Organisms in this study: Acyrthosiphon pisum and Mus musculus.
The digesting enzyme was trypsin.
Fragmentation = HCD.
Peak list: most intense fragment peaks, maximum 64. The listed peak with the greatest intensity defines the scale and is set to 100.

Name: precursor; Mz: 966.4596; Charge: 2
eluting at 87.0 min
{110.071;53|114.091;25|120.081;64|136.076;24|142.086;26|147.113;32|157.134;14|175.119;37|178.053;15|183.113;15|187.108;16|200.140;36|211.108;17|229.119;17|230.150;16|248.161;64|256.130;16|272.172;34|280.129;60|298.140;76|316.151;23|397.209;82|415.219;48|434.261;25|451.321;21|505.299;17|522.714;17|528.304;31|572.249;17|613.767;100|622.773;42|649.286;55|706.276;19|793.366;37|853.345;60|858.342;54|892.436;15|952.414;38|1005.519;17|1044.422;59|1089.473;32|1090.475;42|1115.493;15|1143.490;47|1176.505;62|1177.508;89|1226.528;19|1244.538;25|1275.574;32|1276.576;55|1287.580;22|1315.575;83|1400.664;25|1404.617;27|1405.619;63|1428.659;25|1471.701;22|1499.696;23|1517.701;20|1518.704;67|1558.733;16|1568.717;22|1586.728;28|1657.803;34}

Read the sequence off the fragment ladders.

The precursor m/z of 966.4596 at charge 2+ translates to a neutral mass of 1930.905 Da.

Series: y; read from: C-terminus; start: water plus a proton (19.018):
y1 175.119: +156.101 = R
y 706.276: +531.157 = a gap that this step does not resolve
y 853.345: +147.069 = F
y 952.414: +99.069 = V
y 1089.473: +137.059 = H
y 1176.505: +87.032 = S
y 1275.574: +99.069 = V
y 1404.617: +129.043 = E
y 1517.701: +113.084 = L/I
Remaining mass between the last y ion and MH+: 414.21 = a gap that this step does not resolve

b series | from N-terminus | start H+ (1.007):
b1 142.086: +141.079 = V with the terminal +42.01
b2 229.119: +87.033 = S
b3 316.151: +87.032 = S
b4 415.219: +99.068 = V
b5 528.304: +113.085 = L/I

The steps fix [Acetyl]-VSSVLEVSHVF[gap 531.157]R, where a mass stands for residues that they leave open. Mass does not tell L from I, so L stands for either.

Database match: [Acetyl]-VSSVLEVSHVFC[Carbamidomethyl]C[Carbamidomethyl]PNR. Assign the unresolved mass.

C[Carbamidomethyl]C[Carbamidomethyl]PN weighs 531.157, for the gap of 531.157.
Total: 1930.903 Da calculated, 1930.905 Da from the precursor.

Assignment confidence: confident
Labelled peaks:
y1: 175.119
y5: 706.276
y6: 853.345
y7: 952.414
y8: 1089.473
y9: 1176.505
y10: 1275.574
y11: 1404.617
y12: 1517.701
b1: 142.086
b2: 229.119
b3: 316.151
b4: 415.219
b5: 528.304
y12-H2O: 1499.696
b2-H2O: 211.108
b3-H2O: 298.140
b4-H2O: 397.209
a1: 114.091
imm H: 110.071
imm F: 120.081
y8 isotope: 1090.475
y9 isotope: 1177.508